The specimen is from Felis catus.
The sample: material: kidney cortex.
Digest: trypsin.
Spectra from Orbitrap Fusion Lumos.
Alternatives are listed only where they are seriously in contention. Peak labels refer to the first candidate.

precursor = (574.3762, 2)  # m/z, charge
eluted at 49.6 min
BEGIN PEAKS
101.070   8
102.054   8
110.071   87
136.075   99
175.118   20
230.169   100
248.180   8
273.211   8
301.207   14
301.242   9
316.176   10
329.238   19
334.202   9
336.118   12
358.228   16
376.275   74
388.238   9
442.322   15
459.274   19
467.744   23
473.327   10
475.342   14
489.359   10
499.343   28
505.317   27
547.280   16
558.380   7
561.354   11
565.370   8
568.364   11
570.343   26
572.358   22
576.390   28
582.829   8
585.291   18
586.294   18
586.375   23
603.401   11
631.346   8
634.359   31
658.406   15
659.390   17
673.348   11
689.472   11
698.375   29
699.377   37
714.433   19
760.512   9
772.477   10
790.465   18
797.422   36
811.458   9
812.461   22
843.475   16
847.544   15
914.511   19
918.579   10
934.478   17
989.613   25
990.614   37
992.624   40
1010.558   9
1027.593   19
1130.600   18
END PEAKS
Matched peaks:
  376.28 y1
  489.36 y2
  576.39 y3
  689.47 y4
  760.51 y5
  847.54 y6
  301.21 b1
  388.24 b2
  459.27 b3
  572.36 b4
  659.39 b5
  772.48 b6
  558.38 y3-H2O
  273.21 a1
  565.37 parent-H2O^2
  230.17 whole tag
Top candidate: (tmt)-ASAISIK(tmt)
P(correct): 99%
Other candidates: none
Mods: a TMT 6/10/11-plex tag on the N-terminus and a TMT 6/10/11-plex tag on K7 | Chemical formula: C46[13C]8H96N10[15N]2O14 | Calculated monoisotopic mass: 1146.7378 Da | Explained intensity: 26% | Backbone bonds with an ion: 6 of 6 | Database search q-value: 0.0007 | Source protein: PEST proteolytic signal-containing nuclear protein (PCNP, A0ABI7X0G9) | Taxon: Felis catus | Neutral mass: 1146.738 Da | Order not fixed by the main ion series: none
Likely also present: (tmt)-VLGSQEALHPVHYEEK(tmt) (4+, m/z 574.32): b2 442.32, b3 499.34, y2 505.32, b4 586.38, y3 634.36, b5 714.43, y4 797.42, b6 843.48, b7 914.51, y5 934.48, b8 1027.59, y7 1130.60